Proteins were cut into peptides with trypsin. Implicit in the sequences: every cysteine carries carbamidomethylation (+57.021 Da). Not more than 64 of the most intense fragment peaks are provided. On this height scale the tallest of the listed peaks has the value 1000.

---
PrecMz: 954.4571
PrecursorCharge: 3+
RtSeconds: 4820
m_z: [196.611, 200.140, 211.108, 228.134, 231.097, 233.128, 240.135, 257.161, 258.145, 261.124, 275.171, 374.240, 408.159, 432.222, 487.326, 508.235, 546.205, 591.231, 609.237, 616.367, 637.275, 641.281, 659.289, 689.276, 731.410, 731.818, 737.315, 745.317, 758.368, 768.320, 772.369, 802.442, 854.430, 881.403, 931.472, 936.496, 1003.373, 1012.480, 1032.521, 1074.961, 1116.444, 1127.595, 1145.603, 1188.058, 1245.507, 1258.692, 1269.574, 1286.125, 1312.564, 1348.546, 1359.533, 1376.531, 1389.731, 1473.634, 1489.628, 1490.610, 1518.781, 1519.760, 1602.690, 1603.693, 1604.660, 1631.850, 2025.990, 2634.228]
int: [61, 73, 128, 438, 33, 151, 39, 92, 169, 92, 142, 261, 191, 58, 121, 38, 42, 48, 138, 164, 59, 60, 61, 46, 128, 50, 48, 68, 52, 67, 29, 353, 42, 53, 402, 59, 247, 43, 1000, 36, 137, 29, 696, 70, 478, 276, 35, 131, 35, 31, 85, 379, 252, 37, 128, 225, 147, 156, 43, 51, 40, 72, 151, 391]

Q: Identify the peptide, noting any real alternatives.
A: INPYM(+15.99)SNPCHIEMILTEADEIVQK
Probability correct: 0.99

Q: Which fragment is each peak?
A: 275.17 -> y2, 374.24 -> y3, 487.33 -> y4, 616.37 -> y5, 931.47 -> y8, 1032.52 -> y9, 1145.60 -> y10, 1258.69 -> y11, 1389.73 -> y12, 1518.78 -> y13, 1631.85 -> y14, 2025.99 -> y17, 2634.23 -> y22, 228.13 -> b2, 257.16 -> y2-H2O, 258.15 -> y2-NH3, 1127.60 -> y10-H2O, 211.11 -> b2-NH3, 200.14 -> a2, 231.10 -> int. TE, 233.13 -> int. PY-CO, 261.12 -> int. PY, 408.16 -> int. PYM(+15.99), 508.24 -> int. PCHI, 609.24 -> int. PYM(+15.99)SN, 637.28 -> int. PCHIE, 768.32 -> int. PCHIEM

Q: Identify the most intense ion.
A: m/z 1032.521 is labelled y9, which refers to the last 9 residues (TEADEIVQK), charge 1+.

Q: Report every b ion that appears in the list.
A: b2.

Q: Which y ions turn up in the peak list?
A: y2, y3, y4, y5, y8, y9, y10, y11, y12, y13, y14, y17 and y22.

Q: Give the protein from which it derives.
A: Large ribosomal subunit protein uL22 (SMACR_02562, A0A8S8ZDH9), residues 136 to 159.